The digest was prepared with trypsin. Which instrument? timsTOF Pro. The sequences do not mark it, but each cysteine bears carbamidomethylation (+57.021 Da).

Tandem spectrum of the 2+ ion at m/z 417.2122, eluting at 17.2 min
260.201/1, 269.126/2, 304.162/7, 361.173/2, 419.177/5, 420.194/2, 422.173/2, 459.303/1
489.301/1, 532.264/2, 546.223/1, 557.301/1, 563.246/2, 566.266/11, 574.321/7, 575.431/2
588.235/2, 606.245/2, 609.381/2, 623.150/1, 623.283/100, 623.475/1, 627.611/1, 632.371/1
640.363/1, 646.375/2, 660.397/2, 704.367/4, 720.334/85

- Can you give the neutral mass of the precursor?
  Result 832.410 Da; calc: (m/z − 1.00728) × 2.

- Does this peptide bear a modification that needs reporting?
  No reportable modification.

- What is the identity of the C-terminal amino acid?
  R, that is, arginine.

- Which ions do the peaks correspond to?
  304.162 y(2) +ER | 566.266 y(4) +FD | 623.283 y(5) +G | 720.334 y(6) +P | 606.245 y(5)-NH3 | 546.223 int PGFDE

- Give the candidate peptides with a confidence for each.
  LPGFDER (95%)